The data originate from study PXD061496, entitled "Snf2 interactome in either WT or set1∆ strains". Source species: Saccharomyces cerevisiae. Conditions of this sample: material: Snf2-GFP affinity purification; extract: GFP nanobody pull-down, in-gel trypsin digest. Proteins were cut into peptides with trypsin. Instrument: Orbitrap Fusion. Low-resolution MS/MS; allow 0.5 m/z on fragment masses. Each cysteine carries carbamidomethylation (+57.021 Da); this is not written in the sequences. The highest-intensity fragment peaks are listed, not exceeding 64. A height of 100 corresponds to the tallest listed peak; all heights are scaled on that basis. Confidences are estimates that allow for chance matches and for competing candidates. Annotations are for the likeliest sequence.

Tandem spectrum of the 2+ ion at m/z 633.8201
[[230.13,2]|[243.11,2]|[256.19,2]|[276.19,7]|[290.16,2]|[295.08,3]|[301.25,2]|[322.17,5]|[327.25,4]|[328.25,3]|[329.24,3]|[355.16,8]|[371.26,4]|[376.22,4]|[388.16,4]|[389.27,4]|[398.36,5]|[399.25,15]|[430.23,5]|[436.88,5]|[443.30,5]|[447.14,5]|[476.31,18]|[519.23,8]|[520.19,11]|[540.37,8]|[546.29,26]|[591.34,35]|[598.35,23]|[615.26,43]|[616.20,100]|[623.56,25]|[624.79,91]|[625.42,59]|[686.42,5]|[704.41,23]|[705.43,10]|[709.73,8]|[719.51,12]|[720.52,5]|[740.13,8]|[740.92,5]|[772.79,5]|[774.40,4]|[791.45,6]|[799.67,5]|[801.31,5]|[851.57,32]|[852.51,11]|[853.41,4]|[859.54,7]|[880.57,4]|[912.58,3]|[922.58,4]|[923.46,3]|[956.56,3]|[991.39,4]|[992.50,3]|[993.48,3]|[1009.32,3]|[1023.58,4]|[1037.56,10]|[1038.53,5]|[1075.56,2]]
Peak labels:
230.13	b2
276.19	y2
327.25	b3-H2O
371.26	y3-H2O
388.16	a4
389.27	y3
399.25	b4-NH3
476.31	y4
519.23	y9^2+
546.29	b5-NH3
591.34	y5
624.79	prec-H2O^2+
686.42	y6-H2O
704.41	y6
705.43	y6 isotope
774.40	b7-NH3
791.45	b7
851.57	y7
852.51	y7 isotope
922.58	y8
1037.56	y9
1038.53	y9 isotope
1075.56	b10-NH3
Suggested sequence: QTN(deam)AFLDSLTR (prob. 98%)
Modified residues: deamidation on N3 | Calculated mass: 1265.6252 Da | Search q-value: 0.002 | Protein's organism: Saccharomyces cerevisiae | Precursor neutral mass: 1265.626 Da